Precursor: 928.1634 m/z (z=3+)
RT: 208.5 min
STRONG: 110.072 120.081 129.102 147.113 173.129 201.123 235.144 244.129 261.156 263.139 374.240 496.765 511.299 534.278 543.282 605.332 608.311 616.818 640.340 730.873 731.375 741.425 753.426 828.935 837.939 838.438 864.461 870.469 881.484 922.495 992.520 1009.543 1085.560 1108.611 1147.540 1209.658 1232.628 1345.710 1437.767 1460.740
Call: SLIGVRN[Deamidated]ENTFLDLTVQQIEHLNK
Chance of being right: 0.99
Elemental formula: C122H200N34O40
Bond coverage: 17 of 23
Precursor neutral mass: 2781.468 Da
Order taken from the database: S1-L2, I3-N7, N9-T10
Peaks accounted for: immonium F = 120.081, b2 = 201.123, a2 = 173.129, y8 = 1009.543, y4 = 511.299, y10 = 1209.658, y9 = 1108.611, y2 = 261.156, b13++ isotope = 731.375, b13++ = 730.873, y5 = 640.340, b13 = 1460.740, b10 = 1085.560, b11 = 1232.628, y8-NH3 = 992.520, y7 = 881.484, y6 = 753.426, y1 = 147.113, y2-NH3 = 244.129, y3 = 374.240, y1-H2O = 129.102, b15-H2O++ = 828.935, y7-NH3 = 864.461, y12 = 1437.767, b12 = 1345.710, b10++ = 543.282, b7 = 741.425, prec-NH3+++ = 922.495, y8-NH3++ = 496.765, b15++ isotope = 838.438, b10-H2O++ = 534.278, immonium H = 110.072, b8 = 870.469, y10++ = 605.332, b15++ = 837.939, b11++ = 616.818

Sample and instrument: Organism(s): Homo sapiens. Sample conditions: method: Q Exactive, LC-MS/MS. Enzymatic digestion was performed using trypsin. Fragmentation was done with HCD.